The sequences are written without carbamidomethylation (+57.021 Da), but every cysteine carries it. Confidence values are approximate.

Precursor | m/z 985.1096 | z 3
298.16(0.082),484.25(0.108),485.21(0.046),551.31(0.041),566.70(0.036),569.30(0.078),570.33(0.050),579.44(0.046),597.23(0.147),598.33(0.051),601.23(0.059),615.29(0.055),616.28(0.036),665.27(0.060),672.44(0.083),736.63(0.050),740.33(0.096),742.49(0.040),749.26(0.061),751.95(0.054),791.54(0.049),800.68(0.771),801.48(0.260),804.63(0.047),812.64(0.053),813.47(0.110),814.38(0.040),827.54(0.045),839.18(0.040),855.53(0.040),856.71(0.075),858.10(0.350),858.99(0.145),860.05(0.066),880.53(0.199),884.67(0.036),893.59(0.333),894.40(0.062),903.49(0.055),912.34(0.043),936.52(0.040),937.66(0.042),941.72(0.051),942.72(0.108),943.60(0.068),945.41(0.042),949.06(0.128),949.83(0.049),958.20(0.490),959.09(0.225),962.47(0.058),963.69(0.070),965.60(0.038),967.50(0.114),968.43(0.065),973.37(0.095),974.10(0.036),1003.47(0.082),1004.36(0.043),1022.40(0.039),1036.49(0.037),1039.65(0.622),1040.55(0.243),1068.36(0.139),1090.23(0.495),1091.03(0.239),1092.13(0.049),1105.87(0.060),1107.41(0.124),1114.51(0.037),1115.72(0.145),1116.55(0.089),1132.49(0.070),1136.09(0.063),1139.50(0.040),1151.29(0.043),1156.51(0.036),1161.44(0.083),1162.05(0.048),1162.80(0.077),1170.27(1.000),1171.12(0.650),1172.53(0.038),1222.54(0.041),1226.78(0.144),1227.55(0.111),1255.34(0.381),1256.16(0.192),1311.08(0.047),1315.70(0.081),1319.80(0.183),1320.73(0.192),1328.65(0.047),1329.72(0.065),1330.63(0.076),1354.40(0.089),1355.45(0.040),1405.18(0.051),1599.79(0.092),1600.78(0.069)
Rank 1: EWEGLCTYEADPSNTDIANDAANIRK - fairly confident
Chemical formula: C124H189N35O47S
Theoretical neutral mass: 2952.3196 Da
Bond coverage: 12 of 25
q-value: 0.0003
Observed mass: 2952.307 Da
Fragment assignments: 672.44: y6, 751.95: y14++, 1599.79: y15, 800.68: y15++, 858.10: y16++, 893.59: y17++, 958.20: y18++, 1039.65: y19++, 1090.23: y20++, 1170.27: y21++, 1226.78: y22++, 1255.34: y23++, 1319.80: y24++, 615.29: b5, 1354.40: b11, 949.06: y18-H2O++, 298.16: b2-H2O, 484.25: b4-H2O, 597.23: b5-H2O, 485.21: b4-H2O iso1, 598.33: b5-H2O iso1, 1355.45: b11 iso1, 1600.78: y15 iso1

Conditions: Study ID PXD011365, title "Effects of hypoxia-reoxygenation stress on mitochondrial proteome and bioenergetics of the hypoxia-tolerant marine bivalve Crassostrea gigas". The biological material was derived from Magallana gigas. Experimental condition: material: gill mitochondria; extract: phosphoprotein-enriched mitochondrial proteins. The proteins underwent trypsin digestion. The method of fragmentation was CID. Expect fragment mass errors of up to 0.5 m/z.